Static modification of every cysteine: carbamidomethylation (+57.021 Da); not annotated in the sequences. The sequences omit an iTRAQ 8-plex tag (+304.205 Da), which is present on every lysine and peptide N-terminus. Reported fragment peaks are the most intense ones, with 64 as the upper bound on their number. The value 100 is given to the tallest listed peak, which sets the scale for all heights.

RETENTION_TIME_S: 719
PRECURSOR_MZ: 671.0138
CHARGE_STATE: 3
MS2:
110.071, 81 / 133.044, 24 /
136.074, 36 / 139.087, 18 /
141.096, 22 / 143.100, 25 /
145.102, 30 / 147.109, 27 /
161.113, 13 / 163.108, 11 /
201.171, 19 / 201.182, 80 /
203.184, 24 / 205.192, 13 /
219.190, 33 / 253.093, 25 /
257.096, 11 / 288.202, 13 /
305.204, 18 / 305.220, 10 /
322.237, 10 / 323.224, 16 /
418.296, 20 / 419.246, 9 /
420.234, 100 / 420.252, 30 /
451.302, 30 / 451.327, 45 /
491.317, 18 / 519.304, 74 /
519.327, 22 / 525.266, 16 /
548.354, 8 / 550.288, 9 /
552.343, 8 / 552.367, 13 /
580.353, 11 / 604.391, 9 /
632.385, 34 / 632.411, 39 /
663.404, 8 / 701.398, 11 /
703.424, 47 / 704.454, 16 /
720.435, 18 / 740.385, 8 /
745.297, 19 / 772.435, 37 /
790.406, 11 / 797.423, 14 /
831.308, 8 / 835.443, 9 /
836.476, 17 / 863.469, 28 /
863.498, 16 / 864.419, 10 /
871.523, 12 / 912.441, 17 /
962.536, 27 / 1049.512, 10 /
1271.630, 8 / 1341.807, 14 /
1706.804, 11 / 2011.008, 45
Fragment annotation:
| m/z | ion |
|---|---|
| 451.327 | y(1) |
| 580.353 | y(2) |
| 740.385 | y(3) |
| 797.423 | y(4) |
| 912.441 | y(5) |
| 1049.512 | y(6) |
| 420.234 | b(1) |
| 519.304 | b(2) |
| 632.385 | b(3) |
| 703.424 | b(4) |
| 863.469 | b(5) |
| 962.536 | b(6) |
| 550.288 | b(7)²⁺ |
| 1271.630 | b(9) |
| 491.317 | a(2) |
| 604.391 | a(3) |
| 2011.008 | parent |
| 110.071 | imm(H) |
| 133.044 | imm(C(cam)) |
Possible sequences:
#1 DVLACVHDGCEK	confident
Modifications: only the fixed ones
Molecular formula: C70[13C]14H139N23[15N]2O27S2
Calculated mass: 2010.0124 Da
Mass error: +3.6 ppm
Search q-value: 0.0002
From protein: Purple acid phosphatase (Ahy_A08g041228, A0A445C231)
Protein positions: 614-625
Taxon: Arachis hypogaea
Observed mass: 2010.020 Da
Stretches of unproven order: none

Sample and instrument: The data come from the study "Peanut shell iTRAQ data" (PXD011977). Derived from Arachis hypogaea. Conditions of this sample: run type: fraction series; material: shell; extract: high-pH reversed-phase peptide fraction; itraq channels: mixed treatment conditions. Digested with trypsin. The instrument in this experiment was TripleTOF 5600.